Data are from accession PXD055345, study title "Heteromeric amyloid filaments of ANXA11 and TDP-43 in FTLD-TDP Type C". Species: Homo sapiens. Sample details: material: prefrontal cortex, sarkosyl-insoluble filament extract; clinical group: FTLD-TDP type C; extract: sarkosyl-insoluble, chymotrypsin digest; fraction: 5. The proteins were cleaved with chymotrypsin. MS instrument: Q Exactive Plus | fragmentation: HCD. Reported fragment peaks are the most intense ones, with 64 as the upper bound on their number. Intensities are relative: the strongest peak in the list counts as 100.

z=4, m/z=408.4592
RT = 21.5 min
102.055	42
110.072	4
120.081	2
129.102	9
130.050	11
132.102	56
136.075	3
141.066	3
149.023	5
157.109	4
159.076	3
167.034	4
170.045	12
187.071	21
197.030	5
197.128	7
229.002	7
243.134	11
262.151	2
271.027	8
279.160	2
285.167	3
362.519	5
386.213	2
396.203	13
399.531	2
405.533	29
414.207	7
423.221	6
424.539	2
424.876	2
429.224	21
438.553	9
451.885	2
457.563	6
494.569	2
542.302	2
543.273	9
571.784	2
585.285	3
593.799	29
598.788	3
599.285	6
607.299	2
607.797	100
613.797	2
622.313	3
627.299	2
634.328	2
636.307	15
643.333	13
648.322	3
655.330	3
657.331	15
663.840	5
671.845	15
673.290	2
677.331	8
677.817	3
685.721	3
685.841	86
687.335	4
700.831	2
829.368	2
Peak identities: Imm-E at 102.055; y1 at 132.102; internal GE-CO at 159.076; internal GE at 187.071; y2-H2O at 243.134; b2 at 285.167; b10+++ at 362.519; a3 at 386.213; b11+++ at 405.533; b3 at 414.207; b12+++ at 438.553; b13+++ at 457.563; b4 at 542.302; b10++ at 543.273; b11-H2O++ at 598.788; b11-NH3++ at 599.285; b11++ at 607.797; b12-H2O++ at 648.322; b12++ at 657.331; b13-NH3++ at 677.331; b13++ at 685.841
Proposed sequence: RQEKGGSRGEEVGEL
ID confidence: 99%
Other possibilities: none
Modified residues: none; Precursor mass error: +0.4 ppm; Observed mass: 1629.808 Da